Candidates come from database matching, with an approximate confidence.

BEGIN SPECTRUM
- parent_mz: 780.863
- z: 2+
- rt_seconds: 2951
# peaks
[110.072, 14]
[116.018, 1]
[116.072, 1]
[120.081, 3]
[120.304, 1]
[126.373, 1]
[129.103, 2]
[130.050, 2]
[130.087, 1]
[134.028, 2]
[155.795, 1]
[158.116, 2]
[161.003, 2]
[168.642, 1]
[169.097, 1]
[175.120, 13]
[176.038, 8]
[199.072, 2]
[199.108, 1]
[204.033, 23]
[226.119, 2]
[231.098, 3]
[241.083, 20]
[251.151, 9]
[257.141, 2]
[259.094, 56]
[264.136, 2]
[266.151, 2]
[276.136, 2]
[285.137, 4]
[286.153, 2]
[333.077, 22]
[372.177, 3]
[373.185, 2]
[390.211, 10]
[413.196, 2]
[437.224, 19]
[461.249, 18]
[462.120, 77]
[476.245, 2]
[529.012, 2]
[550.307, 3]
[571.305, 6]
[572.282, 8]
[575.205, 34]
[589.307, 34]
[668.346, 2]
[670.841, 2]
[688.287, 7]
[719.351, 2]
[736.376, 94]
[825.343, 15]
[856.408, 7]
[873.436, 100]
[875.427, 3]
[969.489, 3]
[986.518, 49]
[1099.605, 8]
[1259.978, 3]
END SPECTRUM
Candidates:
* [Carbamyl]-C[Carbamidomethyl]EELLHFQASQR (good)
Elemental formula: C65H101N21O22S; Calculated monoisotopic mass: 1559.7151 Da; Cleavages seen: 8 of 11; Protein match: NF-kappa-B essential modulator (IKBKG, Q9Y6K9); Residues: 76-87; Organism: Homo sapiens; Neutral mass: 1559.711 Da
Peak identities:
873.44,y7
736.38,y6
259.09,internal EE
986.52,y8
575.21,b4
589.31,y5
241.08,internal EE-H2O
437.22,y7²⁺
461.25,y4
110.07,immonium H
175.12,y1
390.21,y3
251.15,internal LH
1099.61,y9
572.28,y5-NH3
856.41,y7-NH3
571.31,y5-H2O
285.14,internal HF
969.49,y8-NH3
231.10,internal EE-CO
550.31,y9²⁺
372.18,internal EEL
120.08,immonium F
373.19,y3-NH3
276.14,internal FQ
286.15,y2-NH3
413.20,internal HFQ
719.35,y6-NH3
670.84,y11-NH3²⁺
257.14,internal HF-CO

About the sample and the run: Species of origin: Homo sapiens. Protease for the digest: trypsin. The technique used to fragment the peptides was HCD.